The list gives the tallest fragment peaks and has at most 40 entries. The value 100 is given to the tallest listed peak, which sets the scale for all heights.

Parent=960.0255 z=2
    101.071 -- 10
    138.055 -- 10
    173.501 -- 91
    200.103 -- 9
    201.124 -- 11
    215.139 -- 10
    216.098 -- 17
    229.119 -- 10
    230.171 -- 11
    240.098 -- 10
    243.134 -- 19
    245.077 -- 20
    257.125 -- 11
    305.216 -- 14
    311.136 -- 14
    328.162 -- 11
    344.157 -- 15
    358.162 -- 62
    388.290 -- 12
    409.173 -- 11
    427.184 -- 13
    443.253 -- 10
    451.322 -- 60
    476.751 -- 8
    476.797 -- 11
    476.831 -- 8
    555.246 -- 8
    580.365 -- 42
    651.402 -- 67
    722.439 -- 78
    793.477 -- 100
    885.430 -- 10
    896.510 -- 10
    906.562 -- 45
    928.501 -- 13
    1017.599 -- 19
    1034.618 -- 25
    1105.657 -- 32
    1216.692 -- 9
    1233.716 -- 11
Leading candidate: IEDLSQQAQLAAAEK(tmtpro)
Certainty: 99%
Close rivals: none found
Modifications: a TMTpro tag on K15 | Formula: C76[13C]7H140N20[15N]2O29 | Calculated monoisotopic mass: 1918.0332 Da | Precursor error: +1.7 ppm | Matched intensity: 75% | Backbone bonds with an ion: 11 of 14 | Protein: Nascent polypeptide-associated complex subunit alpha (Naca, Q60817) | Organism: Mus musculus | Observed mass: 1918.036 Da | Order taken from the database: I1-E2, L4-Q6
Peak assignments:
    101.071 -- 10 "imm Q"
    138.055 -- 10 "?"
    173.501 -- 91 "?"
    200.103 -- 9 "int(QA)"
    201.124 -- 11 "int(LS)"
    215.139 -- 10 "a2"
    216.098 -- 17 "int(SQ)"
    229.119 -- 10 "int(DL)"
    230.171 -- 11 "?"
    240.098 -- 10 "?"
    243.134 -- 19 "b2"
    245.077 -- 20 "int(ED)"
    257.125 -- 11 "int(QQ)"
    305.216 -- 14 "cleaved tag"
    311.136 -- 14 "?"
    328.162 -- 11 "int(QQA)"
    344.157 -- 15 "int(SQQ)"
    358.162 -- 62 "b3"
    388.290 -- 12 "?"
    409.173 -- 11 "?"
    427.184 -- 13 "?"
    443.253 -- 10 "?"
    451.322 -- 60 "y1"
    476.751 -- 8 "?"
    476.797 -- 11 "?"
    476.831 -- 8 "?"
    555.246 -- 8 "?"
    580.365 -- 42 "y2"
    651.402 -- 67 "y3"
    722.439 -- 78 "y4"
    793.477 -- 100 "y5"
    885.430 -- 10 "b8"
    896.510 -- 10 "?"
    906.562 -- 45 "y6"
    928.501 -- 13 "?"
    1017.599 -- 19 "y7-NH3"
    1034.618 -- 25 "y7"
    1105.657 -- 32 "y8"
    1216.692 -- 9 "y9-NH3"
    1233.716 -- 11 "y9"

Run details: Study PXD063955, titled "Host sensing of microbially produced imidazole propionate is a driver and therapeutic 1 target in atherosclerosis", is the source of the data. Taxonomy: Mus musculus. Proteins were proteolysed with trypsin. Fragmentation: HCD; instrument: Orbitrap Fusion.